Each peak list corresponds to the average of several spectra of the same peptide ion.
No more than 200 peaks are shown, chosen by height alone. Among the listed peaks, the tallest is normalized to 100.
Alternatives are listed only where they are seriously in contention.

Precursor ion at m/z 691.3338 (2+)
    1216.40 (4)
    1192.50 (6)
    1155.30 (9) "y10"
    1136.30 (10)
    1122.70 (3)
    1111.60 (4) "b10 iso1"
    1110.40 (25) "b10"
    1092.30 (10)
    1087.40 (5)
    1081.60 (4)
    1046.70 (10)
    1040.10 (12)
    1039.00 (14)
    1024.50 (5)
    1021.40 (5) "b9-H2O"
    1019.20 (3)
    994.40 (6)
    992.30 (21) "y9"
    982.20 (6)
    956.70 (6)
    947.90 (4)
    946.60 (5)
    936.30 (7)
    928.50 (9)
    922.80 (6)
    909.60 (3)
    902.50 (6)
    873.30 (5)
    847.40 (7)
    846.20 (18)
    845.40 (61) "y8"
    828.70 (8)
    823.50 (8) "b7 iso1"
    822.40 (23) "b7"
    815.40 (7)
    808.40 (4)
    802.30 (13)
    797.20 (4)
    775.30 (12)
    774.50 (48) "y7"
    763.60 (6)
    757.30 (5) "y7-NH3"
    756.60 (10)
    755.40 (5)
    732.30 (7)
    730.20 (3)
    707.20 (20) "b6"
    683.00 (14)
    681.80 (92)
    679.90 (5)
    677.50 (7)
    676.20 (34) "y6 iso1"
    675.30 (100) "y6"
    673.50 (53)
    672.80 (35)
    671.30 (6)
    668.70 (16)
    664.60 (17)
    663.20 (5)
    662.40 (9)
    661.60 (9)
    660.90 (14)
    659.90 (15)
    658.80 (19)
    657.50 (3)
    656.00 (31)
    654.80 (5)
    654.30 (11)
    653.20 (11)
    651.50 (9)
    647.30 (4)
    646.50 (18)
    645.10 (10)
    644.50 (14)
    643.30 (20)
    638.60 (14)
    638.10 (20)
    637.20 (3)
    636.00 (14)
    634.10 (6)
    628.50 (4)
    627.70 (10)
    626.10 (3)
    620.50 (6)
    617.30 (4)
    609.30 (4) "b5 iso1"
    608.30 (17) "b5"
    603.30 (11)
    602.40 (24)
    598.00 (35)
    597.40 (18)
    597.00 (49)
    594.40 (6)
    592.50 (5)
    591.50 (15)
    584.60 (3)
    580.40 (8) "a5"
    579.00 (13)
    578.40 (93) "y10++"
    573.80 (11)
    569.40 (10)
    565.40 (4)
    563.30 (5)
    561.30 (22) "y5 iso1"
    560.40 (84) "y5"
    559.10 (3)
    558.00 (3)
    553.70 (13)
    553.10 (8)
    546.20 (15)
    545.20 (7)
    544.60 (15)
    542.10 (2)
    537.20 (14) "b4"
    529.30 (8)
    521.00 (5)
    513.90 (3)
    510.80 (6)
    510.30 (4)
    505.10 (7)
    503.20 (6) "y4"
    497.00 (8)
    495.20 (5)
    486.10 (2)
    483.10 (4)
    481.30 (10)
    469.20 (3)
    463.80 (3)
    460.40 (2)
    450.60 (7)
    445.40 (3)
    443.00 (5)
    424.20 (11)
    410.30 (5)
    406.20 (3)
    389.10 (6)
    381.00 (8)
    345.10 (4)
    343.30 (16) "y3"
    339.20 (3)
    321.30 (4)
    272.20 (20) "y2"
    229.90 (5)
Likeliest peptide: LLYM(ox)AVDGC(cam)APR, probability 99%
Modified residues: oxidation on M4 and carbamidomethylation on C9; Elemental formula: C59H96N16O18S2; Monoisotopic mass: 1380.6530 Da; Protein match: 5'-3' exoribonuclease 1 (exo2, P40383); Protein positions: 80-91; Order not shown by the fragments: P11-R12

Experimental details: This one is from Schizosaccharomyces pombe. MS2 fragmentation method: CID. Fragment m/z values are accurate only to about 0.5.